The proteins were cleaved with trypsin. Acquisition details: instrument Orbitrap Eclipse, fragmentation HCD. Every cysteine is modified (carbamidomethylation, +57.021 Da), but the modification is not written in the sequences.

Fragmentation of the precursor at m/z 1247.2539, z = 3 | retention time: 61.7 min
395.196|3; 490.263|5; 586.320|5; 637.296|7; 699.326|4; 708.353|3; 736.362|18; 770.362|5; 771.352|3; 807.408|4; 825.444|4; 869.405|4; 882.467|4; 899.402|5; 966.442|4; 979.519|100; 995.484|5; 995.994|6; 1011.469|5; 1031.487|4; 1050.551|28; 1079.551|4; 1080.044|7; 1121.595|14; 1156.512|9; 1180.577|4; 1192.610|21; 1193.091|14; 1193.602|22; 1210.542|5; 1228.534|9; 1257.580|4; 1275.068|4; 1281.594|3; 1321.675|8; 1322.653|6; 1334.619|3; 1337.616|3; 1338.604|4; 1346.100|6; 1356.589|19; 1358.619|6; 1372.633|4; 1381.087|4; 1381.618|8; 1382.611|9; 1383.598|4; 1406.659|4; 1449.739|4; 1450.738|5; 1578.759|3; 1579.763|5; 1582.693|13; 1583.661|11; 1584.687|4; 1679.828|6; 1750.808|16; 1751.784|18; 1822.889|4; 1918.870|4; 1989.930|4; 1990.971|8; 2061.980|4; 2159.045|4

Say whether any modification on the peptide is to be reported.
Negative.

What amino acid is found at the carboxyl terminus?
Lysine (K)

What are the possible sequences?
AEPEKSEGAAEEQPEPAPAAATEQEAAAPGPAAGGEVPK - near certain, 99%

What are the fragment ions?
- 586.320: y6
- 825.444: y9
- 882.467: y10
- 979.519: y11
- 490.263: y11²⁺
- 1050.551: y12
- 1121.595: y13
- 1321.675: y15
- 1449.739: y16
- 1578.759: y17
- 1679.828: y18
- 995.484: y22²⁺
- 1079.551: y24²⁺
- 771.352: b7
- 899.402: b9
- 1228.534: b12
- 1356.589: b13
- 1582.693: b15
- 1918.870: b19
- 1989.930: b20
- 1210.542: b12-H2O
- 1372.633: b28-NH3²⁺
- 995.994: y22²⁺ 13C
- 1080.044: y24²⁺ 13C
- 1450.738: y16 13C
- 1579.763: y17 13C

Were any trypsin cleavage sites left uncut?
Uncut after K5; total 1.

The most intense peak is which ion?
The ion at m/z 979.519 is y11, corresponding to the last 11 residues (PGPAAGGEVPK), charge 1+.